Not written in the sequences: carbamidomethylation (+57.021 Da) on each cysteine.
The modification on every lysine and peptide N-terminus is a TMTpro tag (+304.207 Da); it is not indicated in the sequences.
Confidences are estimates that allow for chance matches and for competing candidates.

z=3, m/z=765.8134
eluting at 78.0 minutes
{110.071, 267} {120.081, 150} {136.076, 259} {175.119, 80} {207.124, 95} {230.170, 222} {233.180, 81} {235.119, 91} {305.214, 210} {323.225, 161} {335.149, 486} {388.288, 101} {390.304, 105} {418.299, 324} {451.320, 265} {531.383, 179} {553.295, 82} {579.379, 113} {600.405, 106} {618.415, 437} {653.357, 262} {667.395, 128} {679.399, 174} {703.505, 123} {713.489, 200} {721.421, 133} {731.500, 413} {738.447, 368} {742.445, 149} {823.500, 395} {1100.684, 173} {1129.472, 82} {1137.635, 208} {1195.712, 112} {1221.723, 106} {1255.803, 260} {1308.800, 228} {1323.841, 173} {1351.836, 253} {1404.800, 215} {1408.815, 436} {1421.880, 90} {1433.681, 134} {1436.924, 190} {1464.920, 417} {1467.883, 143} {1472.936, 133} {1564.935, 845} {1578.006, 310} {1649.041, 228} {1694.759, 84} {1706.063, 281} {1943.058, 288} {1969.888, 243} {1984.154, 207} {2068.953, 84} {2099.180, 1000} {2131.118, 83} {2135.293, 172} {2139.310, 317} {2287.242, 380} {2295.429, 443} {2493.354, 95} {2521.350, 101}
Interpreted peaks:
  120.081 immonium F
  305.214 intact tag
  390.304 a1
  418.299 b1
  451.320 y1
  531.383 b2
  579.379 y3
  600.405 b3-H2O
  618.415 b3
  703.505 a4
  713.489 b4-H2O
  731.500 b4
  742.445 internal PPDK
  823.500 y5
  1255.803 y6
  1467.883 y8
  1472.936 b8
  1564.935 y9
  2295.429 parent
Interpretation: LLSLPPDKPFGAK
How sure: 99%
Other candidates: n/a
Modifications: only the fixed ones; Theoretical neutral mass: 2294.4184 Da; Intensity explained: 34%; Bond coverage: 9 of 12; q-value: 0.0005; Neutral mass: 2294.418 Da

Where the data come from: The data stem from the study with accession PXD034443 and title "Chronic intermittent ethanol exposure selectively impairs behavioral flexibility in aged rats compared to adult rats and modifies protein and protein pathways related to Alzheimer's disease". Material from Rattus norvegicus was analysed. Sample details: material: hippocampus; time: young adult (8 weeks old at start); tmt mix: ethanol gavage and water gavage rats; fraction: 24. Digest: trypsin. The mass spectrometer used for acquisition was Q Exactive HF.